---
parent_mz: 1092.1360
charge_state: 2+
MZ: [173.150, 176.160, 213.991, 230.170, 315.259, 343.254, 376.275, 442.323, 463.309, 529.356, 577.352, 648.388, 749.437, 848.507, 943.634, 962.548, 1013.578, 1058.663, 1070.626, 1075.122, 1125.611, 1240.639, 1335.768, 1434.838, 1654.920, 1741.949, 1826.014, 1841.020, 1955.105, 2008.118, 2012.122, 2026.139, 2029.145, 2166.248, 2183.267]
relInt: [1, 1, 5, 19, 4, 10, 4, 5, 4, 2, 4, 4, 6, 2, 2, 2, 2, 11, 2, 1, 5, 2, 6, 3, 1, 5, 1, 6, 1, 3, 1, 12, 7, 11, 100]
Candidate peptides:
* [TMT6plex]-IVSGK[TMT6plex]DYNVTANSK[TMT6plex]: 0.99
Mods: a TMT 6/10/11-plex tag on the N-terminus, a TMT 6/10/11-plex tag on K5 and a TMT 6/10/11-plex tag on K14; Elemental formula: C88[13C]12H166N21[15N]3O29; Precursor error: +0.4 ppm; Cleavages seen: 12 of 13; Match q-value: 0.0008; Species: Homo sapiens; Order not fixed by the main ion series: G4-K5
Labelled peaks: 230.170 -> tag ion, 315.259 -> a1, 343.254 -> b1, 376.275 -> y1, 442.323 -> b2, 463.309 -> y2, 529.356 -> b3, 577.352 -> y3, 648.388 -> y4, 749.437 -> y5, 848.507 -> y6, 943.634 -> b5, 962.548 -> y7, 1058.663 -> b6, 1125.611 -> y8, 1240.639 -> y9, 1335.768 -> b8, 1434.838 -> b9, 1654.920 -> y11, 1741.949 -> y12, 1841.020 -> y13, 2183.267 -> precursor

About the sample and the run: Species sampled: Homo sapiens. Conditions of this sample: material: esophageal biopsy; multiplexed: Barrett's esophagus, paired adjacent normal and non-Barrett's control biopsies. The digestion used trypsin. The instrument in this experiment was Q Exactive HF-X. The peak lists were processed by MaxQuant, which moves fragments of known charge to their 1+ m/z.